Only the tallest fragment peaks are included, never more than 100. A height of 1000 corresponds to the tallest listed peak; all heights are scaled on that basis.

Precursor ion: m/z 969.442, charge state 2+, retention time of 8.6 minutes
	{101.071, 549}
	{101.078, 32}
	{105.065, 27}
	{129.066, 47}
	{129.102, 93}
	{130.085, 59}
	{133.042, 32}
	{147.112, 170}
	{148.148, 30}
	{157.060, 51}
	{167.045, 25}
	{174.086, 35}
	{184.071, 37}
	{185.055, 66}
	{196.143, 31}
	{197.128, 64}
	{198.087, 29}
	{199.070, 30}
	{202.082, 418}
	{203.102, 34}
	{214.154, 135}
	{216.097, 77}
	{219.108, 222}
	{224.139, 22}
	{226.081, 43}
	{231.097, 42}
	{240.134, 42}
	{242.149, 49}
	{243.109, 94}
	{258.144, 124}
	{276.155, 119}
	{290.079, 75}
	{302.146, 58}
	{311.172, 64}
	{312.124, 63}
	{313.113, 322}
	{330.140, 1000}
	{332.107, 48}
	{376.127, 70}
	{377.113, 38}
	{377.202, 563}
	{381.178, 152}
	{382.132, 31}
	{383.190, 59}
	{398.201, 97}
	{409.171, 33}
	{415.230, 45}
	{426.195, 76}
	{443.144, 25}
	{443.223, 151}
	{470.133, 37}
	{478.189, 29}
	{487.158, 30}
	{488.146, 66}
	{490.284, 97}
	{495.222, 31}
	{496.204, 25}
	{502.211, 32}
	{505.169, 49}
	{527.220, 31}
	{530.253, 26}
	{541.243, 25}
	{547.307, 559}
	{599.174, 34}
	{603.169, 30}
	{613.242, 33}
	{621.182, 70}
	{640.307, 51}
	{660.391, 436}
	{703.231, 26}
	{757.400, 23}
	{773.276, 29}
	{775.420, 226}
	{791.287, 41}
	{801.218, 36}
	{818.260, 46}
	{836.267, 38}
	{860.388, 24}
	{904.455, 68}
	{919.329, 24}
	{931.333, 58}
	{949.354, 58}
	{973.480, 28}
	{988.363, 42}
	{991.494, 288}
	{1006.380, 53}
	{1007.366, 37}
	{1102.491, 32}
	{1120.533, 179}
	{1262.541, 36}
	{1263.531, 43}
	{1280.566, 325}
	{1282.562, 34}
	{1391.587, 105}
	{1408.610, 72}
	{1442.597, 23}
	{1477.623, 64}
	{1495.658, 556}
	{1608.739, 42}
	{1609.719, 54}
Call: SNQISQC(+57.02)ESEDLGITEK
Chance of being right: 99%
Calculated monoisotopic mass: 1936.8684 Da
Matched intensity: 76%
Stretches of unproven order: S1-N2
Interpreted peaks:
101.07  imm Q
129.10  y1-H2O
130.09  y1-NH3
133.04  imm C(cam)
147.11  y1
174.09  a2
184.07  b2-H2O
185.06  b2-NH3
198.09  int(SQ-H2O)
202.08  b2
203.10  int(TE-CO)
214.15  int(QI-CO)
216.10  int(SQ)
231.10  int(TE)
242.15  int(QI)
243.11  int(NQ)
258.14  y2-H2O
276.16  y2
290.08  int(C(+57.02)E)
302.15  a3
313.11  b3-NH3
330.14  b3
332.11  int(SED)
376.13  int(SQC(+57.02))
377.11  int(C(+57.02)ES)
377.20  y3
415.23  a4
426.20  b4-NH3
443.22  b4
490.28  y4
505.17  int(SQC(+57.02)E)
530.25  b5
547.31  y5
640.31  b6-H2O
660.39  y6
757.40  y7-H2O
775.42  y7
860.39  y15-NH3(2+)
904.46  y8
973.48  y9-H2O
991.49  y9
1120.53  y10
1262.54  y11-H2O
1263.53  y11-NH3
1280.57  y11
1408.61  y12
1495.66  y13
1608.74  y14

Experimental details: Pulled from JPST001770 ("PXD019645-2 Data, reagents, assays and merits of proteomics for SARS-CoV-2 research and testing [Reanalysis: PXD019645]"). For digestion, trypsin was used. The peptides were measured on Orbitrap Fusion Lumos.